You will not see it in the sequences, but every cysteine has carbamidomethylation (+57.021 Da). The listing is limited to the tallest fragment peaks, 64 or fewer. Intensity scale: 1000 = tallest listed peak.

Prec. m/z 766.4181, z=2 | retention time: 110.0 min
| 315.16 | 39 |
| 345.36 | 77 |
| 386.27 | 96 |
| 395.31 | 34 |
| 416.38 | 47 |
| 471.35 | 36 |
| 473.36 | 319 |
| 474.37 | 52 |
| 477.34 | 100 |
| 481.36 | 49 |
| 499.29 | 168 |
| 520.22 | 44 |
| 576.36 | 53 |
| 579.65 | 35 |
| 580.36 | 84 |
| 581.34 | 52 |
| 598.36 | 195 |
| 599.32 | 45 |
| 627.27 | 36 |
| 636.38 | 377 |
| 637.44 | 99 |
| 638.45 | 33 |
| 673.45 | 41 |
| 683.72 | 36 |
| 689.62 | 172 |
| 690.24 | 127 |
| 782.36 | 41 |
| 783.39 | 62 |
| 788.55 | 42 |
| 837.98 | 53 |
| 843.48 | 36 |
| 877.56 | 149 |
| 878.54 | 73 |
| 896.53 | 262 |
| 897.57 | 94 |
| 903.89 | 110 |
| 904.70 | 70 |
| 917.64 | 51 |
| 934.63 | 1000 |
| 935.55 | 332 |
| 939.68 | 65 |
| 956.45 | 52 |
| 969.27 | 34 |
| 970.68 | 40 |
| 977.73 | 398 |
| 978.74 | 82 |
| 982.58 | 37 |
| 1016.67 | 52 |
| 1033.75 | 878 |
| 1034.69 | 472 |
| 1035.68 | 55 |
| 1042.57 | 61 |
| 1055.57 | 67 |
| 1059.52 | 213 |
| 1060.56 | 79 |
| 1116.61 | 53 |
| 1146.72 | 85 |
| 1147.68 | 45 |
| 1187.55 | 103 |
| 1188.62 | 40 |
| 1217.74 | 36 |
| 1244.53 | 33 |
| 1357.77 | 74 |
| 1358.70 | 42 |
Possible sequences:
- ADQAIVGQLYGAGIR	almost certain
Molecular formula: C67H110N20O21 | Precursor error: +4.0 ppm | Matched intensity: 74% | Bonds covered: 12 of 14 | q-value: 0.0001 | Protein's organism: Bdellovibrio bacteriovorus | Observed mass: 1530.822 Da
Annotation: 345.36 is y3; 416.38 is y4; 473.36 is y5; 636.38 is y6; 877.56 is y8; 934.63 is y9; 1033.75 is y10; 1146.72 is y11; 1217.74 is y12; 673.45 is y13 2+; 315.16 is b3; 386.27 is b4; 499.29 is b5; 598.36 is b6; 783.39 is b8; 896.53 is b9; 1059.52 is b10; 1116.61 is b11; 1187.55 is b12; 1357.77 is b14; 1016.67 is y10-NH3; 481.36 is b5-H2O; 580.36 is b6-H2O; 1042.57 is b10-NH3; 471.35 is a5; 474.37 is y5 M+1; 599.32 is b6 M+1; 637.44 is y6 M+1; 897.57 is b9 M+1; 935.55 is y9 M+1; 1034.69 is y10 M+1; 1060.56 is b10 M+1; 1147.68 is y11 M+1; 1188.62 is b12 M+1; 1358.70 is b14 M+1

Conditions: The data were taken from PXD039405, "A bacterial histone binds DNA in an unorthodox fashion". Sample conditions: organism: Bdellovibrio bacteriovorus; material: cells; extract: sucrose gradient top fraction (soluble cytosolic proteins); method: LTQ Orbitrap Velos, CID, 120 min stepped gradient. Digestion of the proteins employed trypsin. How were the ions fragmented? By CID. Fragment tolerance: 0.5 m/z.